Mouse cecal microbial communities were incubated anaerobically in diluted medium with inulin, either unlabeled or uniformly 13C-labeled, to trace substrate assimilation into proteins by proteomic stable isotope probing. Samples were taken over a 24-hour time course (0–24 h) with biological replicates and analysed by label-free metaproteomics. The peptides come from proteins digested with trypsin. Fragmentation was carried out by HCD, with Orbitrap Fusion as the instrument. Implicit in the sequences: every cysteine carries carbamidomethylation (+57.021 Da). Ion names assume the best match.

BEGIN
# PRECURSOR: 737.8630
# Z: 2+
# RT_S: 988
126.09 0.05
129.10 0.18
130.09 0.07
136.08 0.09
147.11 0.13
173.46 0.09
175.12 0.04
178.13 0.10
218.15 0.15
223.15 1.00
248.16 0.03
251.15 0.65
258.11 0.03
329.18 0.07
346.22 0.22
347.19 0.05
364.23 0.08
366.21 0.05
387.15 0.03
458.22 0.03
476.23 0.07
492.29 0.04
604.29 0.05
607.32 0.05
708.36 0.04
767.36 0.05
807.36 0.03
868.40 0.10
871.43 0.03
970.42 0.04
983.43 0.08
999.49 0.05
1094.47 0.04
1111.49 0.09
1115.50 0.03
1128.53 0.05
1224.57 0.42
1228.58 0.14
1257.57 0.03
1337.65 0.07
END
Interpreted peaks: 147.11 -> y1+, 218.15 -> y2+, 347.19 -> y3+, 476.23 -> y4+, 604.29 -> y5+, 767.36 -> y6+, 868.40 -> y7+, 983.43 -> y8+, 1111.49 -> y9+, 1224.57 -> y10+, 1337.65 -> y11+, 251.15 -> b2+, 364.23 -> b3+, 492.29 -> b4+, 607.32 -> b5+, 708.36 -> b6+, 871.43 -> b7+, 999.49 -> b8+, 1128.53 -> b9+, 1257.57 -> b10+, 129.10 -> y1-H2O+, 130.09 -> y1-NH3+, 329.18 -> y3-H2O+, 458.22 -> y4-H2O+, 1094.47 -> y9-NH3+, 346.22 -> b3-H2O+, 223.15 -> a2+, 258.11 -> QE internal, 387.15 -> QEE internal, 136.08 -> imm Y
Best candidate: HILQDTYQEEAK, probability 0.99
Formula: C64H99N17O23 | Matched intensity: 87% | Bond coverage: 11 of 11 | Neutral mass: 1473.711 Da | Residues whose order the peaks leave open: none